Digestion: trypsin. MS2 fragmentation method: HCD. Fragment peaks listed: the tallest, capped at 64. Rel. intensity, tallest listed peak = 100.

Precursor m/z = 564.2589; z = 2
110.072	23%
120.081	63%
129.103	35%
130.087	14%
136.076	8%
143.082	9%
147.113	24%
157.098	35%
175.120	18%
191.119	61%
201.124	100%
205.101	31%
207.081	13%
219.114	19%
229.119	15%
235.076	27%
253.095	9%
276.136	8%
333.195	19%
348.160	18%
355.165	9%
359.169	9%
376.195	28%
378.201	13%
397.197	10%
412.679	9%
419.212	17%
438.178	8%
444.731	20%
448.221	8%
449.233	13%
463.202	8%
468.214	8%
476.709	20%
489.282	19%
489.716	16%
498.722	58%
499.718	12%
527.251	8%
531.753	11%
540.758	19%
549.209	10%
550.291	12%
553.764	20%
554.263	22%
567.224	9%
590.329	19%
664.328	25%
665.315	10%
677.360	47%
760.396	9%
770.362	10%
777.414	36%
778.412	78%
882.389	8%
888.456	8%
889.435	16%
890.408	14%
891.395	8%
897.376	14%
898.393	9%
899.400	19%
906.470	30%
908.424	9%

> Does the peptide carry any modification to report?
No, nothing to report.

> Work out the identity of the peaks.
{"147.113": "y1 +K", "333.195": "y2 +W", "448.221": "y3 +D", "770.362": "y6 +NAH", "899.400": "y7 +E", "229.119": "b2 +DI", "129.103": "y1-H2O", "130.087": "y1-NH3", "201.124": "a2", "110.072": "imm H"}

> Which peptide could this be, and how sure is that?
* DIENAHDWK (almost certain)
Another precursor seems to contribute: M(+15.99)SILNTAGSSK/2 at m/z 562.78, with b2 235.076, b3 348.160, y4 378.201, y7 664.328, y8 777.414